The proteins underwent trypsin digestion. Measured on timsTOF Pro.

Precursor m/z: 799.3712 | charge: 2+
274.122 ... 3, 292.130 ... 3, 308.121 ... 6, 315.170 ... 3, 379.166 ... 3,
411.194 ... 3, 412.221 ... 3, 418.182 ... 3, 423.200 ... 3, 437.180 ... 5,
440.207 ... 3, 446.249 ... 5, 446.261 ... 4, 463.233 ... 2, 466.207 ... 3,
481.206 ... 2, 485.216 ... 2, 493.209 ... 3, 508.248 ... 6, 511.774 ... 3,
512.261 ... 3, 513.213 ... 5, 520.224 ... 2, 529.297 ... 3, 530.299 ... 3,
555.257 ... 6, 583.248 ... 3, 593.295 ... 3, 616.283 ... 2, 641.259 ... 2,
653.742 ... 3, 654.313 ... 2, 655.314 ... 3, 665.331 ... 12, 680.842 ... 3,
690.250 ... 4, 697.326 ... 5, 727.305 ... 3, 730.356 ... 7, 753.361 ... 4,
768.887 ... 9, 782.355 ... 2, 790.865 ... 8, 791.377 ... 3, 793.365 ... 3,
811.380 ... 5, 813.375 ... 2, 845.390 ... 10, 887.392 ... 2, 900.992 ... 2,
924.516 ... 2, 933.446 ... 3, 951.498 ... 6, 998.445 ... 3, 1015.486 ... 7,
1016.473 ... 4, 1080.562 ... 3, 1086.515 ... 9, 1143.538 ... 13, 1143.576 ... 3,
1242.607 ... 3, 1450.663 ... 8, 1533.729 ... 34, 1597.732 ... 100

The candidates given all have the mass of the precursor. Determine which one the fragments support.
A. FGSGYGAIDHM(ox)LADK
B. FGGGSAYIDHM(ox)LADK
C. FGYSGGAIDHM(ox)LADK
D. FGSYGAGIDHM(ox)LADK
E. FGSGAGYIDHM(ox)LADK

Answer: D (FGSYGAGIDHM(ox)LADK). b and y ions matched to peaks: 10 for A, 8 for B, 10 for C, 14 for D and 9 for E.

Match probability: 99%
Fragment matches: p 1597.732 | y11 1143.538 | y7 845.390 | y10 1086.515 | y14 1450.663 | p-NH3^2 790.865 | y9 1015.486 | y6 730.356 | y9^2 508.248 | a6 555.257 | y13^2 697.326 | b4-H2O 437.180 | int. IDHM(ox) 513.213 | y4 446.261 | b8 753.361 | y5 593.295 | y12-CH4SO 1242.607 | y7^2 423.200 | b3 292.130 | y5-CH4SO 529.297 | b6 583.248 | y9-NH3 998.445 | b3-H2O 274.122 | y3-H2O 315.170